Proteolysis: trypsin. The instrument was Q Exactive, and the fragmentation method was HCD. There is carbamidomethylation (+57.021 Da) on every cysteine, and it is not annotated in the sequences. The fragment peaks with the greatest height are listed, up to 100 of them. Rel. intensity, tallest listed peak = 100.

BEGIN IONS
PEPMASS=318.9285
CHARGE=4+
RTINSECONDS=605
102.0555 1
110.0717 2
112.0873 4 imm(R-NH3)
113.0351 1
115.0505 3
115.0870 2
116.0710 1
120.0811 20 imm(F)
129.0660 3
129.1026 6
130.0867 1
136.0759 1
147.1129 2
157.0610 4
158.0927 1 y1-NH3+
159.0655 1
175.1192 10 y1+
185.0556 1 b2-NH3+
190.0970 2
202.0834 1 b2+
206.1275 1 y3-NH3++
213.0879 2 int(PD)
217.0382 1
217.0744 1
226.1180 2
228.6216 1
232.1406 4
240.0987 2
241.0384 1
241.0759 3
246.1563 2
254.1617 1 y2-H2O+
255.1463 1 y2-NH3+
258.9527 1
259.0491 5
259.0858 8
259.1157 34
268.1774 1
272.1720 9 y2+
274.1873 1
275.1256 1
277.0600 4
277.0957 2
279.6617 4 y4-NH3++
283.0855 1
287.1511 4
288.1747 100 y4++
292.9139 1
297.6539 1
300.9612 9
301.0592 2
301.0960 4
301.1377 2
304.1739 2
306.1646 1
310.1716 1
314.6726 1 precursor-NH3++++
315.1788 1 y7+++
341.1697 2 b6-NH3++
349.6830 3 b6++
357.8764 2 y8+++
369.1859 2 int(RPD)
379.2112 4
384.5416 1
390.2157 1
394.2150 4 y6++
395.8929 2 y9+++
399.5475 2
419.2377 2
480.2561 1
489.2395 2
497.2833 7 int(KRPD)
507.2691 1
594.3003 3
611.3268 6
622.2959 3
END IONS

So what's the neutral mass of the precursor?
Neutral mass: 1271.685 Da; formula: (m/z − 1.00728) × 4.

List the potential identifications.
SNKRPDFRPR
Match confidence: firm, 99%

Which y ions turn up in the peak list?
y1, y2, y4, y6, y7, y8 and y9.